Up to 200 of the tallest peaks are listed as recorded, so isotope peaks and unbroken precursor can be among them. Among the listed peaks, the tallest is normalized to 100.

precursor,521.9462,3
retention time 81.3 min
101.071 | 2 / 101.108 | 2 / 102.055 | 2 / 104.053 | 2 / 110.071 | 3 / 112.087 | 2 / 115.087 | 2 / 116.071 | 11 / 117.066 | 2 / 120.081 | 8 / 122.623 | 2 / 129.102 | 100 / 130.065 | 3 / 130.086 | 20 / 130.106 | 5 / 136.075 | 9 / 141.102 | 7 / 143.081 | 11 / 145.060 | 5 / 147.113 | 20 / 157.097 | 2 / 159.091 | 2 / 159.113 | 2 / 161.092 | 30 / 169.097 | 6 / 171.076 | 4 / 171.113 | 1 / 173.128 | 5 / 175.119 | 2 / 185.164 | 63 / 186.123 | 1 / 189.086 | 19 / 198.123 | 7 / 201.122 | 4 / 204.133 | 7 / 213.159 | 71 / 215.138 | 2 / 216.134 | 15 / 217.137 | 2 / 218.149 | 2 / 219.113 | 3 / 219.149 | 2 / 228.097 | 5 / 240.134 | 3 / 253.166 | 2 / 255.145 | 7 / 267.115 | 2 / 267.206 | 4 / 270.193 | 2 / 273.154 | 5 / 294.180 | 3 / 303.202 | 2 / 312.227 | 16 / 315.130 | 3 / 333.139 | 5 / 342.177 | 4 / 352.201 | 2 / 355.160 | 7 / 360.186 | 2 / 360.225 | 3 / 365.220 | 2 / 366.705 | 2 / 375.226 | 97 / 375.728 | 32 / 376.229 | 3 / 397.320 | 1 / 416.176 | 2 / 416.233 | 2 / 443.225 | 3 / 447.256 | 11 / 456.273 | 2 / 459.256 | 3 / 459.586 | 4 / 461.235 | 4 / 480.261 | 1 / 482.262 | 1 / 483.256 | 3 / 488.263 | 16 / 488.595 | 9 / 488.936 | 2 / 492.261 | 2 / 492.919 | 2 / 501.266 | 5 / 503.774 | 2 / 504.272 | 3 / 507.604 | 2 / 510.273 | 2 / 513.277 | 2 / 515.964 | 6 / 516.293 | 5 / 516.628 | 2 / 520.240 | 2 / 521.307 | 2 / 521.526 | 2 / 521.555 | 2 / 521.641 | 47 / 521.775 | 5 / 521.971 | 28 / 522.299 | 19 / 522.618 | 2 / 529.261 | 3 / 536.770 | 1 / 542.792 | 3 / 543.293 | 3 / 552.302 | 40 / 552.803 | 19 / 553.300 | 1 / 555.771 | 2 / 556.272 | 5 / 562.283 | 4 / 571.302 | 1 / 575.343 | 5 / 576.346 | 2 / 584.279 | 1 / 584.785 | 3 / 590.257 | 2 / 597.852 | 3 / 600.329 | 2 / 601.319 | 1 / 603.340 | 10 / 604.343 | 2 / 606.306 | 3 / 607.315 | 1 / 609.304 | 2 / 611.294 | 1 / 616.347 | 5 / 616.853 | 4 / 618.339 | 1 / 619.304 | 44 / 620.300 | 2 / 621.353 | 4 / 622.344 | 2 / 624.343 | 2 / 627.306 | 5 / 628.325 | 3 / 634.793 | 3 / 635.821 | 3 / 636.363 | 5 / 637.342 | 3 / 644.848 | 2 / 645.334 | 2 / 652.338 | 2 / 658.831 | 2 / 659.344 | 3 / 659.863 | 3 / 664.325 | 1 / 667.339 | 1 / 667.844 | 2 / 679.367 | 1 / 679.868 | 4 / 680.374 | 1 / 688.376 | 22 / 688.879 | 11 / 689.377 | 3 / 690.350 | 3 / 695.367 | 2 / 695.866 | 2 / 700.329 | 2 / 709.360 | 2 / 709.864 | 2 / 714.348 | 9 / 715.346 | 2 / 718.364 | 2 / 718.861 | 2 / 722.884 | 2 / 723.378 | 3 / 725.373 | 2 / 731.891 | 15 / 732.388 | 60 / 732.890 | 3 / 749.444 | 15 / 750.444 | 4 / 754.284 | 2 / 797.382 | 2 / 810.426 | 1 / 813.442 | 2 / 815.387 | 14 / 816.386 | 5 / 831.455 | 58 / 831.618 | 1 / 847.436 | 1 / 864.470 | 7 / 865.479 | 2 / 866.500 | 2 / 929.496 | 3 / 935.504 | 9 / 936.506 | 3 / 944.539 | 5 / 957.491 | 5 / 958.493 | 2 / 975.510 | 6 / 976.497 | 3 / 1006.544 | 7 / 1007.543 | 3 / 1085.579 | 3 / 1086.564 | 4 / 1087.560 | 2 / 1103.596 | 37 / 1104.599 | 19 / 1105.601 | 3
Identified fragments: imm(K) = 101.108; imm(R-NH3) = 112.087; imm(F) = 120.081; y1-H2O = 129.102; y1-NH3 = 130.086; y1-H2O iso1 = 130.106; y1 = 147.113; imm(W) = 159.091; a2 = 161.092; b2-H2O = 171.076; b2 = 189.086; b3-H2O = 228.097; internal PAA = 240.134; internal GSK-H2O = 255.145; internal GSK = 273.154; y2 = 294.180; b4-H2O = 315.130; b4 = 333.139; internal PAAD = 355.160; internal SGSK = 360.186; y5 2+ = 375.226; y5 2+ iso1 = 375.728; y5 2+ iso2 = 376.229; b5-H2O = 443.225; internal IRW = 456.273; y7-H2O 2+ = 459.256; b5 = 461.235; y3 = 480.261; y13 3+ = 488.263; y13 3+ iso1 = 488.595; y8 2+ = 503.774; b11 2+ = 542.792; b11 2+ iso1 = 543.293; y9 2+ = 552.302; y9 2+ iso1 = 552.803; y9 2+ iso2 = 553.300; internal IRWF = 603.340; internal IRWF iso1 = 604.343; y10 2+ = 616.347; y10 2+ iso1 = 616.853; internal PAADIR = 624.343; y4 = 636.363; y11 2+ = 659.863; y12-H2O 2+ = 679.367; y12-NH3 2+ = 679.868; y12-NH3 2+ iso1 = 680.374; y12 2+ = 688.376; y12 2+ iso1 = 688.879; y12 2+ iso2 = 689.377; b13 2+ = 709.360; b13 2+ iso1 = 709.864; y13-H2O 2+ = 722.884; y13-NH3 2+ = 723.378; y13 2+ = 731.891; y5 = 749.444; y5 iso1 = 750.444; b9-H2O = 797.382; b9 = 815.387; b9 iso1 = 816.386; y6-NH3 = 847.436; y6 = 864.470; y6 iso1 = 865.479; y7 = 935.504; y7 iso1 = 936.506; y8 = 1006.544; y8 iso1 = 1007.543; y9-H2O = 1085.579; y9-NH3 = 1086.564; y9-NH3 iso1 = 1087.560; y9 = 1103.596; y9 iso1 = 1104.599; y9 iso2 = 1105.601
Best match: TSGSKPAADIRWFK [almost certain]
Mass error: -2.4 ppm; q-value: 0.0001; Protein match: Cell adhesion molecule 2 (CADM2, Q8N3J6); Neutral mass: 1562.817 Da
Looks chimeric with: VLVLGDSGVGK (2+), giving y2 = 204.133; b2 = 213.159; y3 = 303.202; b3 = 312.227; y4 = 360.225; y5 = 447.256; y6 = 562.283; y7 = 619.304; y8 = 732.388; y9 = 831.455; y10 = 944.539

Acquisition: The sample analysed here came from Homo sapiens. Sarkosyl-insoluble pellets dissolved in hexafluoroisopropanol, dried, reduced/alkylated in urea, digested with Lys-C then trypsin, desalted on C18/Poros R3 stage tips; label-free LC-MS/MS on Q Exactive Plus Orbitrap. Recorded for this sample: material: brain; extract: sarkosyl-insoluble fraction; method: label-free LC-MS/MS, Q Exactive Plus. enzyme=trypsin. The data were collected using HCD fragmentation.